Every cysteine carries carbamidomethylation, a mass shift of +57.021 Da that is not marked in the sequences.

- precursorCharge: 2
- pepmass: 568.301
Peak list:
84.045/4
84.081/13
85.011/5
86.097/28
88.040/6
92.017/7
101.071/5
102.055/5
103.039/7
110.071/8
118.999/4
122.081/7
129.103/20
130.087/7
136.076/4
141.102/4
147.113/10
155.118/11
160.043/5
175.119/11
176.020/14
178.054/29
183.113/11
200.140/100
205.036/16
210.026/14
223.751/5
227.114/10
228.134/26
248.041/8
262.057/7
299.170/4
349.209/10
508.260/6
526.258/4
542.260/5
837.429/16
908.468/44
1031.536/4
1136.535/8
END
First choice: NIASNSTVTTK, 0.90
Theoretical neutral mass: 1134.5881 Da; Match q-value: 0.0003; Protein match: Cytoplasmic export protein 1 (CEX1, Q12453); Species: Saccharomyces cerevisiae; Residues whose order the peaks leave open: N1-I2, S4-V8
What each peak is: 147.113 (y1), 349.209 (y3), 837.429 (y8), 908.468 (y9), 228.134 (b2), 299.170 (b3), 129.103 (y1-H2O), 130.087 (y1-NH3), 200.140 (a2), 84.081 (imm. K-NH3), 86.097 (imm. L/I)

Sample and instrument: Species in the dataset: Chlamydomonas reinhardtii and Saccharomyces cerevisiae. Recorded for this sample: material: cell lysate; medium: full medium with 2% glucose; extract: GFP-Trap co-immunoprecipitation, on-bead tryptic digest. Digestion was done with trypsin. The data come from Q Exactive HF. Fragment peaks have been charge-reduced to 1+ wherever their charge could be determined.